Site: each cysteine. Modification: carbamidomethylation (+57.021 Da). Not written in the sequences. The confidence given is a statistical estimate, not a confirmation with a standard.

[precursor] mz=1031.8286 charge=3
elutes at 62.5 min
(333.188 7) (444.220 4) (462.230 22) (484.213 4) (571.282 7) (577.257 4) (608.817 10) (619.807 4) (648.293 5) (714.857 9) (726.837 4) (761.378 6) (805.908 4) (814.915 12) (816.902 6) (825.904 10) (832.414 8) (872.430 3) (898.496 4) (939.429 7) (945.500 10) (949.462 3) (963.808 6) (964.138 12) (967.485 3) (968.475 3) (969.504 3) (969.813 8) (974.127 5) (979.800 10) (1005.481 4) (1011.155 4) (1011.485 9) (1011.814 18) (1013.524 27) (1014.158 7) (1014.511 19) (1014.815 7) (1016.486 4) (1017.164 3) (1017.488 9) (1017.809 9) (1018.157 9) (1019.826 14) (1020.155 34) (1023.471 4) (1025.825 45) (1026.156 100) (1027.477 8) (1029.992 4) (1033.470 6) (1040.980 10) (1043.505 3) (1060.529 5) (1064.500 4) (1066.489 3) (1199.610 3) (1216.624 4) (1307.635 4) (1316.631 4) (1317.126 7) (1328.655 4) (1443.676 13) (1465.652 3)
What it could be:
* GELRDTILDWEDSLPDRDLALADEASR plus a sodium ion in place of a proton (+21.982 Da), site not determined [good, 90%]
Precursor neutral mass: 3092.464 Da
Marked peaks:
mz,ion
333.19,y3
444.22,y4-H2O
462.23,y4
484.21,internal-PDRD
571.28,b5
577.26,y5
608.82,y11++
648.29,y6
714.86,y13++
761.38,y7
805.91,y15-H2O++
814.92,y15++
832.41,y8
898.50,b8
939.43,b16++
945.50,y9
969.81,y25+++
1013.52,b9
1017.49,b17++
1025.83,parent-H2O+++
1026.16,parent-NH3+++
1040.98,y18++
1043.51,y10-NH3
1060.53,y10
1066.49,b18-NH3++
1199.61,b10
1216.62,y11
1316.63,b23++
1317.13,b23++ M+1
1328.66,b11
1465.65,b12

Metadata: The sample is from Homo sapiens. Conditions of this sample: strain: HEK293T; material: cells; treatment: paclitaxel (mitotic arrest); time: mitosis; medium: DMEM with 10% fetal bovine serum; extract: anti-FLAG immunoprecipitation, in-gel digest. The protein sample was treated with trypsin for digestion. Instrument: Q Exactive HF; fragmentation: HCD.